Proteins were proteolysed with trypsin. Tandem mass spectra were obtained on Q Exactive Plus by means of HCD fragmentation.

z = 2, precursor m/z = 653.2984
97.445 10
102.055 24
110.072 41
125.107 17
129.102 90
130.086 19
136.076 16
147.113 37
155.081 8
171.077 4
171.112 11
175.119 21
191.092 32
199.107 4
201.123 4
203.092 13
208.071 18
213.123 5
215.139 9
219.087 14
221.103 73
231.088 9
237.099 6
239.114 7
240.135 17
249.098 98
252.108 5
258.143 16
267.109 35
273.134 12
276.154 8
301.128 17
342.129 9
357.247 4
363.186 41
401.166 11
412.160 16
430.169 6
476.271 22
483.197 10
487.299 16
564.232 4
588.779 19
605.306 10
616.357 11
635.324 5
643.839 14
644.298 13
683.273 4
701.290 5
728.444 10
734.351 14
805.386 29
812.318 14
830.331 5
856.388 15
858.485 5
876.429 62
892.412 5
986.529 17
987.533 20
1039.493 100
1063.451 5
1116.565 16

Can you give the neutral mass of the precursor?
It comes to 1304.582 Da, via (m/z − 1.00728) × 2.

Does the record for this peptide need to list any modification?
Yes. To be listed: acetylation on the N-terminus.

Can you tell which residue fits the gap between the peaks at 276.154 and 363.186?
The gap is 87.032, which matches serine (S), residue mass 87.032.

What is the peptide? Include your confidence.
(+42.01)-SHYAAEEISEK (fairly confident)

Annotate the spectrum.
  1039.493 y(9)
  249.098 b(2)-H2O
  129.102 y(1)-H2O
  876.429 y(8)
  110.072 imm. H
  363.186 y(3)
  147.113 y(1)
  267.109 b(2)
  805.386 y(7)
  102.055 a(1)
  476.271 y(4)
  130.086 y(1)-NH3
  588.779 y(10)^2+
  301.128 int HY
  258.143 y(2)-H2O
  412.160 b(3)-H2O
  136.076 imm. Y
  812.318 b(7)-H2O
  734.351 y(6)
  644.298 precursor-H2O^2+
  273.134 int HY-CO
  401.166 int AAEE
  483.197 b(4)-H2O
  276.154 y(2)
  239.114 a(2)
  430.169 b(3)
  701.290 b(6)
  830.331 b(7)
  201.123 int IS
  683.273 b(6)-H2O

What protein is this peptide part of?
Spectrin beta chain (Sptbn2, Q68FG2), residues 1977 to 1987.

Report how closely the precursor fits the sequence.
Calculated m/z 653.3015 implies an error of -4.8 ppm.

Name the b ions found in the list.
b2, b3, b6 and b7.

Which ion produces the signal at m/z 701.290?
The peak at m/z 701.290 is b(6): the first 6 residues (SHYAAE), charge 1+.